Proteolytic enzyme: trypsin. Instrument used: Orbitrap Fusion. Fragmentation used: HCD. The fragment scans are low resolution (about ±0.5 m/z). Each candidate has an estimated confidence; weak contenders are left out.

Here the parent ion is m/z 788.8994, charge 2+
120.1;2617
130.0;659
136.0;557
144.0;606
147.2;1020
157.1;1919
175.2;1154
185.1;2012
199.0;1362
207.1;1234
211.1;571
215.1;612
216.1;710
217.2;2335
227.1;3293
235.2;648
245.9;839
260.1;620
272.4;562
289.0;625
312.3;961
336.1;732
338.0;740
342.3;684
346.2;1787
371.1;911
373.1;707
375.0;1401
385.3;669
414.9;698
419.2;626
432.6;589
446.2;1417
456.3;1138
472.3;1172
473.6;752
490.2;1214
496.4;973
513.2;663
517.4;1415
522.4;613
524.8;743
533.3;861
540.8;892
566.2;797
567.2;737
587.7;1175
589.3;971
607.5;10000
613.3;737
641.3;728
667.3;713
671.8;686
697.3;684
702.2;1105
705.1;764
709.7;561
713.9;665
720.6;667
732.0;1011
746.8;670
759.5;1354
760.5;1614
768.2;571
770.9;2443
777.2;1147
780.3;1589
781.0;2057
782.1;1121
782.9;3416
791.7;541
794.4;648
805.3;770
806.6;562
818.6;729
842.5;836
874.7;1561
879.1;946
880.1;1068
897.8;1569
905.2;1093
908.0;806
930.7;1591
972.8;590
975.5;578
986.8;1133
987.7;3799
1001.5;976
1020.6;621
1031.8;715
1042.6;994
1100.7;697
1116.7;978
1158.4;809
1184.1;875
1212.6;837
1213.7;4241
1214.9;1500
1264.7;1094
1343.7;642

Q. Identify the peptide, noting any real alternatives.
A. FSEPELDELAASIR
Conf.: confident

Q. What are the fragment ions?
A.
175.2: y1
446.2: y4
517.4: y5
759.5: y7
874.7: y8
987.7: y9
1116.7: y10
1213.7: y11
607.5: y11 2+
235.2: b2
157.1: y1-H2O
613.3: y6-NH3
217.2: b2-H2O
346.2: b3-H2O
1042.6: b9-H2O
207.1: a2

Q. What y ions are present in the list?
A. y1, y4, y5, y7, y8, y9, y10 and y11.

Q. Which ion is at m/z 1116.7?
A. m/z 1116.7 is identified as y10, representing the last 10 residues (ELDELAASIR), charge 1+.